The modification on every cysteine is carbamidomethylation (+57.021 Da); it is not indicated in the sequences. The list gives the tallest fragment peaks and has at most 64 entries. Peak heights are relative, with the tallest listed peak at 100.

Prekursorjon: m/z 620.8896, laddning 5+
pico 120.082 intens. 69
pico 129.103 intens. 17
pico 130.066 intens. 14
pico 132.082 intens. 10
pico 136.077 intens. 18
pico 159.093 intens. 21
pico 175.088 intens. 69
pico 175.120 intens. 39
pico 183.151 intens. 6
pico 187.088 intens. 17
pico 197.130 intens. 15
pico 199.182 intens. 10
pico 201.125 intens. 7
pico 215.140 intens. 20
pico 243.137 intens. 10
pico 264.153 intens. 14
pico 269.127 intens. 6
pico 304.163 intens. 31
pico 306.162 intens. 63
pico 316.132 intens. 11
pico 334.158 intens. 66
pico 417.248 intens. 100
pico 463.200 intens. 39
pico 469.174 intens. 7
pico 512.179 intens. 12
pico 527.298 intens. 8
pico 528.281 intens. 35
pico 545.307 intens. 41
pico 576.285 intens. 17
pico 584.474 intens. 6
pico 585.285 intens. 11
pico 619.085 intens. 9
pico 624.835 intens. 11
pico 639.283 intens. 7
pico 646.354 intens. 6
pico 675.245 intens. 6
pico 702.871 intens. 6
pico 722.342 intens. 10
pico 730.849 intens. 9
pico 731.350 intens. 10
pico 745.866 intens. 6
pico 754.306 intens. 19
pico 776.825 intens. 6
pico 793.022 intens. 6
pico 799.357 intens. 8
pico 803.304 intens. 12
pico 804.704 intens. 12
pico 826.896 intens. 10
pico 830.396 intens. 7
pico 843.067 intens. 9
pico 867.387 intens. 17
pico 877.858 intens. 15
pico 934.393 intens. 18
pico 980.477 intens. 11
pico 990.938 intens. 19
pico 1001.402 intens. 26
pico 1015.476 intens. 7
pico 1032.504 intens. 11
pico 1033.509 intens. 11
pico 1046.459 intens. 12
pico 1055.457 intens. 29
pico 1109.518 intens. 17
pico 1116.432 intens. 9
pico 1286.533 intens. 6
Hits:
- FWEIISDEHGIDPTGAYHGDSDLQLER: 0.90
Modified residues: none | Chemical formula: C137H198N36O47 | Theoretical neutral mass: 3099.4210 Da | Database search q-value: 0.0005 | Observed mass: 3099.412 Da
Assignments: {"417.248": "y3", "120.082": "imm F", "334.158": "b2", "306.162": "a2", "545.307": "y4", "463.200": "b3", "175.120": "y1", "528.281": "y4-NH3", "304.163": "y2", "159.093": "imm W", "215.140": "internal-EI-CO", "136.077": "imm Y", "576.285": "b4", "264.153": "y4-H2O^2", "804.704": "y22^3", "1033.509": "y9 iso1", "1032.504": "y9", "316.132": "internal-WE", "585.285": "y10^2", "731.350": "y13^2 iso1", "243.137": "internal-EI", "730.849": "y13^2", "527.298": "y4-H2O", "469.174": "internal-SDEH", "201.125": "internal-IS", "1015.476": "y9-NH3"}

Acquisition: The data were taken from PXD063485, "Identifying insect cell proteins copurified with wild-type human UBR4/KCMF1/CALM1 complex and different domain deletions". Organism of origin: Trichoplusia ni. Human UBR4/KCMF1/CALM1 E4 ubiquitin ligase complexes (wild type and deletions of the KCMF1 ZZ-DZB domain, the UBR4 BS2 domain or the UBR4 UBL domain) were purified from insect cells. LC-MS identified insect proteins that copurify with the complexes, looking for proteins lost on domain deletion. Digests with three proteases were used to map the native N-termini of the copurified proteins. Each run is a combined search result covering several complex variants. Enzymatic digestion was performed using trypsin. The measurements used Orbitrap Exploris 480 as the mass spectrometer and HCD for fragmentation.